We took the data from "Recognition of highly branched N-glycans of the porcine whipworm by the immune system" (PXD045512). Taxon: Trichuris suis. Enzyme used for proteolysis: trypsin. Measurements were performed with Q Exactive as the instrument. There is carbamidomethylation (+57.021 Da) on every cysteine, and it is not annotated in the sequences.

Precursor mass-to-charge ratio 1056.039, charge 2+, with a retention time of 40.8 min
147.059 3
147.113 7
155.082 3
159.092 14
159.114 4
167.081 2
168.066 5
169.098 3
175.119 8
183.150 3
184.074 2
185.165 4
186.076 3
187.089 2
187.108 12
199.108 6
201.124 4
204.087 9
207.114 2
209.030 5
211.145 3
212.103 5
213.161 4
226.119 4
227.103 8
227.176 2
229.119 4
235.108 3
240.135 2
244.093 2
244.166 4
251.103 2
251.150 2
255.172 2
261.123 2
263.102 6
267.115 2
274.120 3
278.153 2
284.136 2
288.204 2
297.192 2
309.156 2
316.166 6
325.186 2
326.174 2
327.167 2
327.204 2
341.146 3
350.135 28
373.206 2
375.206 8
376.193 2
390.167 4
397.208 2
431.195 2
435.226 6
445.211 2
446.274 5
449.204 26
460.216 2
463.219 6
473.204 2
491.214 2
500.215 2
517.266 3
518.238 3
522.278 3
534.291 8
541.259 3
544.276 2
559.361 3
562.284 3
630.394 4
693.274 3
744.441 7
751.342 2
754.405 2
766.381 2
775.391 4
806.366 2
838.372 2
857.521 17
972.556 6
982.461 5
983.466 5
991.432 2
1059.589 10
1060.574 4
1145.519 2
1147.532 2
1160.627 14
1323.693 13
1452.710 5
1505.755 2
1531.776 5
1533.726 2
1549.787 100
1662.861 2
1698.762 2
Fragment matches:
y1: 175.119
y2: 288.204
y4: 446.274
y5: 559.361
y6: 630.394
y7: 744.441
y8: 857.521
y9: 972.556
y10: 1059.589
y11: 1160.627
y12: 1323.693
y14: 1549.787
y14^2+: 775.391
y15: 1662.861
b2: 187.108
b4: 449.204
b5: 562.284
y14-18: 1531.776
b2-18: 169.098
b3-18: 316.166
b4-18: 431.195
b5-18: 544.276
a2: 159.114
a5: 534.291
int IP-28: 183.150
int PE-28: 199.108
int DI-28: 201.124
int SF-28: 207.114
int IP: 211.145
int PE: 227.103
int DI: 229.119
int SF: 235.108
int FD: 263.102
int DIP: 326.174
int SFD: 350.135
int PEY: 390.167
int SFDI: 463.219
int PEYT: 491.214
int PEYTSD: 693.274
Sequences that fit:
- VSFDIPEYTSDINALGTLR: firm, 99%
Modifications: none; Calculated monoisotopic mass: 2110.0582 Da; Explained intensity: 64%; Backbone bonds with an ion: 14 of 18; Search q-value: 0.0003; Observed mass: 2110.063 Da